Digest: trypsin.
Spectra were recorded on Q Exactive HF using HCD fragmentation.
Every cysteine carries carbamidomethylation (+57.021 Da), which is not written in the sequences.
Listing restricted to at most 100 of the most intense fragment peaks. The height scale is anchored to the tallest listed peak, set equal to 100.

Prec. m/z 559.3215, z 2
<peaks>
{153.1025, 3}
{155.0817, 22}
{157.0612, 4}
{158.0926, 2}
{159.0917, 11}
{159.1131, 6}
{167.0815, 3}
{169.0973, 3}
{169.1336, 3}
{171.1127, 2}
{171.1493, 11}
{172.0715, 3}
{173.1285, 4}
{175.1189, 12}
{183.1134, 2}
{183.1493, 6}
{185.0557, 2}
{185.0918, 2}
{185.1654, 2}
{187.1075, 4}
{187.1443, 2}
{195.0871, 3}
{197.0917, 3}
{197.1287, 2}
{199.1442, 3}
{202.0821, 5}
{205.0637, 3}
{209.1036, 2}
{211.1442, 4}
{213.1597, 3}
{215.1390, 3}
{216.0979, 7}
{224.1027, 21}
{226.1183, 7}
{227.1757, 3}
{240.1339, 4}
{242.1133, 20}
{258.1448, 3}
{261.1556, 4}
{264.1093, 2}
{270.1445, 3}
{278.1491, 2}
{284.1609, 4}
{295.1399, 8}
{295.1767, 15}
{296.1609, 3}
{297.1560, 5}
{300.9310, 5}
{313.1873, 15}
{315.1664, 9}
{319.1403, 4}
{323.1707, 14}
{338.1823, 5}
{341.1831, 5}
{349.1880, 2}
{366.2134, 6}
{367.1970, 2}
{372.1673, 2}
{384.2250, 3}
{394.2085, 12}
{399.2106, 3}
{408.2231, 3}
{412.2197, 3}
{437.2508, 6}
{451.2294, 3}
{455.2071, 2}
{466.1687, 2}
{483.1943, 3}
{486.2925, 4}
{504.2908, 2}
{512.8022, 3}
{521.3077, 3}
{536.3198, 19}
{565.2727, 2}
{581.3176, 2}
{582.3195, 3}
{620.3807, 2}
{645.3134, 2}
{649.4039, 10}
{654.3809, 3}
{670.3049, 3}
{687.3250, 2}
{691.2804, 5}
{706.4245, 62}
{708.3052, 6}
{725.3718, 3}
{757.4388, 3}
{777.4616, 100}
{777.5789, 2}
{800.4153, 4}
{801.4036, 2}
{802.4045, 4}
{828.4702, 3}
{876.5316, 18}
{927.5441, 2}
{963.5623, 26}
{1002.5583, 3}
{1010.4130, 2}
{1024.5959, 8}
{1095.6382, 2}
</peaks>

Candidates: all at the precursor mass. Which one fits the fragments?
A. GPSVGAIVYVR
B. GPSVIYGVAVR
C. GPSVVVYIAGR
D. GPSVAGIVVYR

D, namely GPSVAGIVVYR. b and y ions matched to peaks: 11 for A, 7 for B, 7 for C and 14 for D.

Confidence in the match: high, 99%
Ion assignments: 777.4616 y7 | 706.4245 y6 | 963.5623 y9 | 155.0817 b2 | 224.1027 b3-H2O | 242.1133 b3 | 536.3198 y4 | 876.5316 y8 | 313.1873 a4 | 323.1707 b4-H2O | 394.2085 b5-H2O | 175.1189 y1 | 171.1493 int(VV-CO) | 649.4039 y5 | 315.1664 int(SVAG) | 437.2508 y3 | 159.1131 int(SV-CO) | 338.1823 y2 | 341.1831 b4 | 187.1075 int(SV) | 240.1339 int(SVA-H2O) | 284.1609 int(PSV) | 451.2294 b6-H2O | 167.0815 int(PS-H2O) | 384.2250 a5 | 169.0973 int(SV-H2O) | 258.1448 int(SVA) | 582.3195 b7 | 213.1597 int(IV) | 412.2197 b5 | 199.1442 int(VV) | 158.0926 y1-NH3 | 185.0918 int(PS) | 185.1654 int(IV-CO) | 171.1127 int(VA)